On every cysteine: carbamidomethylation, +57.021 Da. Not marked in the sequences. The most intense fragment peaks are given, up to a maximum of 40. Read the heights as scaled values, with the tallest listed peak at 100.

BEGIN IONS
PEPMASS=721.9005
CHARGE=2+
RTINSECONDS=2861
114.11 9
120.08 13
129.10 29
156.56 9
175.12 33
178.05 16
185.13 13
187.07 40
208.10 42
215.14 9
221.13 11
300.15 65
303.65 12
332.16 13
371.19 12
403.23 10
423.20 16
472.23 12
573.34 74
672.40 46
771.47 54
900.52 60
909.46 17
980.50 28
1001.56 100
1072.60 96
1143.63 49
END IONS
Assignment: GELAATEVVGLVER (confidence 0.90)
PTMs: none; Theoretical neutral mass: 1441.7777 Da; Protein: Diguanylate cyclase/phosphodiesterase (RAM_14610, A0A9R0NVP8); Protein's organism: Amycolatopsis mediterranei
Matched peaks: 175.12: y1, 185.13: int LA, 187.07: b2, 300.15: b3, 371.19: b4, 403.23: y3, 573.34: y5, 672.40: y6, 771.47: y7, 900.52: y8, 909.46: b10-H2O, 1001.56: y9, 1072.60: y10, 1143.63: y11

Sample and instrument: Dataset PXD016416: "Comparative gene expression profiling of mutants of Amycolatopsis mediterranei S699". The biological source of the sample is Amycolatopsis mediterranei S699. Experimental condition: material: cells. Proteolytic enzyme: trypsin. MS/MS acquired on Q Exactive.